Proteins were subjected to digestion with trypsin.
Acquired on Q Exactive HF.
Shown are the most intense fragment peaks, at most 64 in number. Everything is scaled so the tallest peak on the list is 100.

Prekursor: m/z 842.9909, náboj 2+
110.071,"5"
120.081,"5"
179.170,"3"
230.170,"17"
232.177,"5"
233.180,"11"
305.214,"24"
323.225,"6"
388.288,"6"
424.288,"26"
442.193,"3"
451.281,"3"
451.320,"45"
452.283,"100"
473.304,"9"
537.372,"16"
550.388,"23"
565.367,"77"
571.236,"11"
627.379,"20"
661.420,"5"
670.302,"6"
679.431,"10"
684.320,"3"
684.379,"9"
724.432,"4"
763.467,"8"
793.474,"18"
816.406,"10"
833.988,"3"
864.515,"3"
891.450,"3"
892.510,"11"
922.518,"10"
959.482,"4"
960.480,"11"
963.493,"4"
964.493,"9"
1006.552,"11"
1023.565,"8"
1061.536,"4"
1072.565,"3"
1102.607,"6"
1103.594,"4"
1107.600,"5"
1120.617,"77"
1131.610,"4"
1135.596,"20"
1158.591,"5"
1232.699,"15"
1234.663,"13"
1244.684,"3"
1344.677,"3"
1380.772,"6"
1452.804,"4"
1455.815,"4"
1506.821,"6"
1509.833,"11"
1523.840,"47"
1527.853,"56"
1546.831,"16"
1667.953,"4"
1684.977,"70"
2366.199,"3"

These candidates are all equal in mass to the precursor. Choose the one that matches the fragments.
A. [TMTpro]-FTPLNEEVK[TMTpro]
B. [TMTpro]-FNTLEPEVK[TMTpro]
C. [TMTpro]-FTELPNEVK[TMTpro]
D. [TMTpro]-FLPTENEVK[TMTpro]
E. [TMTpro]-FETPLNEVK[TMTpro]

Chosen: D ([TMTpro]-FLPTENEVK[TMTpro]). Matched ions (b and y): 9 for A, 7 for B, 9 for C, 14 for D and 9 for E.

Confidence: 99%
Fragment ions:
- 452.283: b1
- 565.367: b2
- 1120.617: y7
- 1684.977: prec
- 451.320: y1
- 424.288: a1
- 305.214: cleaved tag
- 550.388: y2
- 1135.596: b7
- 793.474: y4
- 537.372: a2
- 1234.663: b8
- 892.510: b5
- 1006.552: b6
- 571.236: internal PTENE
- 922.518: y5
- 679.431: y3
- 1023.565: y6
- 763.467: b4
- 1102.607: y7-H2O
- 670.302: internal PTENEV
- 661.420: y3-H2O
- 1107.600: a7
- 120.081: immonium F
- 1103.594: y7-NH3
- 442.193: internal PTEN
- 833.988: prec-H2O²⁺
- 864.515: a5